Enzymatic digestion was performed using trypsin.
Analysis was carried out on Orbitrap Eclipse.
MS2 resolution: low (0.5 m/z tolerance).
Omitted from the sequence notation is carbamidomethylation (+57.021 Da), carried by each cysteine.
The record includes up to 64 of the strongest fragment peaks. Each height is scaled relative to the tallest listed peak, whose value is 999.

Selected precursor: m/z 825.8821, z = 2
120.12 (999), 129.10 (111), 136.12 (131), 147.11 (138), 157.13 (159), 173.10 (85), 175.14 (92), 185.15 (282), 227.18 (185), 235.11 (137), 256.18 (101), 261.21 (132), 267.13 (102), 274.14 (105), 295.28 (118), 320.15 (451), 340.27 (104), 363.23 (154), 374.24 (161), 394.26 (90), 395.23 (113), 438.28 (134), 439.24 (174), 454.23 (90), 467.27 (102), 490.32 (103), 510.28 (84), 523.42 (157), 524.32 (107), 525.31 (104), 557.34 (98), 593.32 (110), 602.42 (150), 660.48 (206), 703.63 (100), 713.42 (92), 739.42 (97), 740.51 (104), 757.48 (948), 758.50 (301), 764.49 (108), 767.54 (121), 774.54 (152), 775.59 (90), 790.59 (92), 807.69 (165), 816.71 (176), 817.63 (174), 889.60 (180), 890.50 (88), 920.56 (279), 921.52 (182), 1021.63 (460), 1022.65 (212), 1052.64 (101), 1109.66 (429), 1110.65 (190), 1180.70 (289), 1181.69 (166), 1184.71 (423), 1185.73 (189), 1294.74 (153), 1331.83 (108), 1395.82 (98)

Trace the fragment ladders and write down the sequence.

The precursor sits at m/z 825.8821 with charge 2+, so the neutral mass is 1649.750 Da.

y ions read from the C-terminal end; the starting point is water plus a proton (19.018):
y1 147.11: +128.09 = K/Q
y3 395.23: +248.12 = tentatively F + T, or M(+15.99) + T, order unknown
y4 523.42: +128.19 = K/Q
y5 660.48: +137.06 = H
y6 757.48: +97.00 = P
y7 920.56: +163.08 = Y
y8 1021.63: +101.07 = T
y9 1184.71: +163.08 = Y
y10 1331.83: +147.12 = F
Last y ion to whole peptide (MH+): 318.93 = tentatively R + Y, order unknown

b ladder (N-terminus first), start = proton (1.007):
b2 173.10: +172.09 = tentatively A + T, or D + G, order unknown
b3 320.15: +147.05 = F
b4 467.27: +147.12 = F

Combined: [gap 172.09]FFYTYPH(K/Q)[gap 248.12](K/Q). These steps give only the mass of each gap.

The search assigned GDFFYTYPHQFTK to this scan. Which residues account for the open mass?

GD weighs 172.048, for the gap of 172.09.
FT weighs 248.116, for the gap of 248.12.
Its calculated mass is 1649.751 Da, and the precursor gives 1649.750.

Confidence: 0.99
Interpreted peaks: 120.12 -> imm(F), 136.12 -> imm(Y), 147.11 -> y1, 173.10 -> b2, 320.15 -> b3, 395.23 -> y3, 439.24 -> a4, 467.27 -> b4, 523.42 -> y4, 602.42 -> a5, 660.48 -> y5, 713.42 -> b6-H2O, 757.48 -> y6, 758.50 -> y6 M+1, 920.56 -> y7, 921.52 -> y7 M+1, 1021.63 -> y8, 1022.65 -> y8 M+1, 1184.71 -> y9, 1185.73 -> y9 M+1, 1331.83 -> y10